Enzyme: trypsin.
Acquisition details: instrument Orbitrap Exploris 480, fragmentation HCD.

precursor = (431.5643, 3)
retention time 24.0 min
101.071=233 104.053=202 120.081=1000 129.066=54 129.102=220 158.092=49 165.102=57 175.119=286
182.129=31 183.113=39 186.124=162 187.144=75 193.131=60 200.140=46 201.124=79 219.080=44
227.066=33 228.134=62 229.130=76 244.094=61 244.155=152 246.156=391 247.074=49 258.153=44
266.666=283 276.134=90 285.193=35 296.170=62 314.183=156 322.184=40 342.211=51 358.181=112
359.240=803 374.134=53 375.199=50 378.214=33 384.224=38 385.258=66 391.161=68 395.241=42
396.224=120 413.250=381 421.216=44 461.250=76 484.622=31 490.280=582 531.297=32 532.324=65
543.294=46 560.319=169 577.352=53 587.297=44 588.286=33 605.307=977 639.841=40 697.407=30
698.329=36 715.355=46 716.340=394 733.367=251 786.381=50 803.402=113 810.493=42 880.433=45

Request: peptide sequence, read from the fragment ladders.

At charge 3+, a precursor m/z of 431.5643 gives a neutral mass of 1291.671 Da.

y series read C-terminus first; origin at water plus a proton (19.018):
y1 175.119: +156.101 = R
y2 246.156: +71.037 = A
y3 359.240: +113.084 = L/I
y4 490.280: +131.040 = M
y5 605.307: +115.027 = D
y6 733.367: +128.060 = Q
y7 880.433: +147.066 = F
Between the last y ion and the whole peptide (MH+): 412.25 = residues left unassigned

Series: b; read from: N-terminus; start: a proton (1.007):
b2 186.124: +185.117 = tentatively G + K, order unknown
b3 314.183: +128.059 = Q
b4 413.250: +99.067 = V
b5 560.319: +147.069 = F
b7 803.402: +243.083 = tentatively D + Q, or E + N, or G + W, order unknown

Partial sequence: (185.117 Da)QVFQDMLAR. Mass does not tell L from I, so L stands for either.

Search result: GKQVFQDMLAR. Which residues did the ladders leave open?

185.117: GK, 185.116 by calculation
Peptide mass: 1291.671 Da (calculated).

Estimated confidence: 0.99
Fragment ions: Q immonium at 101.071 | M immonium at 104.053 | F immonium at 120.081 | y1-NH3 at 158.092 | y1 at 175.119 | b2 at 186.124 | internal QV-CO at 200.140 | internal DM-CO at 219.080 | internal QV at 228.134 | y2-NH3 at 229.130 | internal QD at 244.094 | y2 at 246.156 | internal DM at 247.074 | internal FQ at 276.134 | b3-H2O at 296.170 | b3 at 314.183 | y3-NH3 at 342.211 | y6-H2O 2+ at 358.181 | y3 at 359.240 | a4 at 385.258 | internal FQD at 391.161 | b4-H2O at 395.241 | b4-NH3 at 396.224 | b4 at 413.250 | y4 at 490.280 | a5 at 532.324 | b5-NH3 at 543.294 | b5 at 560.319 | y5-H2O at 587.297 | y5-NH3 at 588.286 | y5 at 605.307 | y6-H2O at 715.355 | y6-NH3 at 716.340 | y6 at 733.367 | b7-NH3 at 786.381 | b7 at 803.402 | y7 at 880.433